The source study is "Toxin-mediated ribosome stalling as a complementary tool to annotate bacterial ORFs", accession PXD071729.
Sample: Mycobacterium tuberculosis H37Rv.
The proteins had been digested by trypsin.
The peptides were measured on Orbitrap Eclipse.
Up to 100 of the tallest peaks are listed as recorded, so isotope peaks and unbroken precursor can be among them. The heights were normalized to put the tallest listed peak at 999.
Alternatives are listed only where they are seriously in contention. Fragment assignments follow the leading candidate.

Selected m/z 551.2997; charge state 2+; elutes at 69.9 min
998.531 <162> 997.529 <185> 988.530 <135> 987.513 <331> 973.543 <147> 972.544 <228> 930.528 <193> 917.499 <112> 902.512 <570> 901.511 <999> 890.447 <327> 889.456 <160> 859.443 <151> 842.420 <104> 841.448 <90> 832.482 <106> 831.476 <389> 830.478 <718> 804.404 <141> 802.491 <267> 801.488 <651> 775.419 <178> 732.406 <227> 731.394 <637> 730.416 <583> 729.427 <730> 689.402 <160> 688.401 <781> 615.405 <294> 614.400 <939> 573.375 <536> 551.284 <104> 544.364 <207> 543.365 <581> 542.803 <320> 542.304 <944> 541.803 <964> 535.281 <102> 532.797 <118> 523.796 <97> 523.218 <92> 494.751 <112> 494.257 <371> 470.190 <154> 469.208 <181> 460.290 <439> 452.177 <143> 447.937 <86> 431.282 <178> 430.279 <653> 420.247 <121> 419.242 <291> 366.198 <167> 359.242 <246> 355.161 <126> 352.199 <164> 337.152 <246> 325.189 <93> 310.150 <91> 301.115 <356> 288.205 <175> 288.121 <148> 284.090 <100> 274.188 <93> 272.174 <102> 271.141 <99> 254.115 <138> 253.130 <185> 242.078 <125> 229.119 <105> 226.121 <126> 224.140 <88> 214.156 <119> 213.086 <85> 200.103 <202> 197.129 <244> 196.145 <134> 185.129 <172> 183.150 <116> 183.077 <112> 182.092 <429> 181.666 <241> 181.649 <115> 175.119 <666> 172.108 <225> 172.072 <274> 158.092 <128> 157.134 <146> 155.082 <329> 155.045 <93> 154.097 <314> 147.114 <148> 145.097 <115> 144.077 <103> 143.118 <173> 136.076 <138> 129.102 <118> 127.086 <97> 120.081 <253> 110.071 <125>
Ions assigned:
y1: 175.119
y2: 274.188
y4: 460.290
y5: 573.375
y6: 688.401
y7: 801.488
y8: 930.528
b2: 172.072
b3: 301.115
y1-NH3: 158.092
b2-NH3: 155.045
b3-NH3: 284.090
a2: 144.077
y6 iso1: 689.402
y7 iso1: 802.491
Proposed peptide: NGELDISVVR (confidence 0.99)
From protein: HTH-type transcriptional regulator Mce2R (mce2R, P9WMG5)
Protein positions: 93-102
Protein's organism: Mycobacterium tuberculosis
Measured neutral mass: 1100.585 Da
Order not shown by the fragments: N1-G2, S7-V8
Looks chimeric with: QAATDALAALR [z=2] - b2 200.103, b3 271.141, y2 288.205, y3 359.242, y4 430.279, y5 543.365, y6 614.400, y7 729.427, y8 830.478, y9 901.511, y10 972.544